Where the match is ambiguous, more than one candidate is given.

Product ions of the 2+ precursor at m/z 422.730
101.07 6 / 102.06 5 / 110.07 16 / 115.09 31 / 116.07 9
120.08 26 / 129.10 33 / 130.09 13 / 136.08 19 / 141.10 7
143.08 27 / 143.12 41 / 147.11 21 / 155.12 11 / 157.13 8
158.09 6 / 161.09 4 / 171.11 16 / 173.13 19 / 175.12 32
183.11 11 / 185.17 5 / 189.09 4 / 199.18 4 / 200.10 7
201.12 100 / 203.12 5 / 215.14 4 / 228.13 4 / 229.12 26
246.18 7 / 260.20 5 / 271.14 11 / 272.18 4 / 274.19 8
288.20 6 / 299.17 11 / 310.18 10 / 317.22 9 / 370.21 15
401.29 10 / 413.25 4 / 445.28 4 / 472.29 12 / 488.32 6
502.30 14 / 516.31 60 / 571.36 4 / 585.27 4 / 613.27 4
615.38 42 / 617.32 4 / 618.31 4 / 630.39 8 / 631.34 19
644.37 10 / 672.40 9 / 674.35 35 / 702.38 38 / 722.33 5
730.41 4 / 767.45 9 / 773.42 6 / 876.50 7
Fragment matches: y1 +R = 175.12, y2 +L = 288.20, y3 +I = 401.29, y4 +D = 516.31, y5 +D = 631.34, y6 +A = 702.38, y7 +A = 773.42, b2 +AA = 143.08, y1-NH3 = 158.09, a2 = 115.09
Possible sequences:
1) AAADDILR	near certain
Modifications: none | Elemental formula: C35H61N11O13 | Bonds covered: 7 of 7 | From protein: Ankyrin, putative (Tb04.5E12.250, Q580E5) | Observed mass: 843.445 Da | Order taken from the database: none

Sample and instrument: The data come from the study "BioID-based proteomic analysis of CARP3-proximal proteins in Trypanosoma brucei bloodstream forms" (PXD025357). The sample was obtained from Trypanosoma brucei. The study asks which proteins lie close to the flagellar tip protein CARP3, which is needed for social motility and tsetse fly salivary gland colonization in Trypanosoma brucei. Sample details: material: cells; time: bloodstream form. The peptides come from proteins digested with trypsin. Instrument used: Q Exactive. These are deconvoluted peaks, so an ion of higher charge, the precursor included, can appear at its 1+ m/z.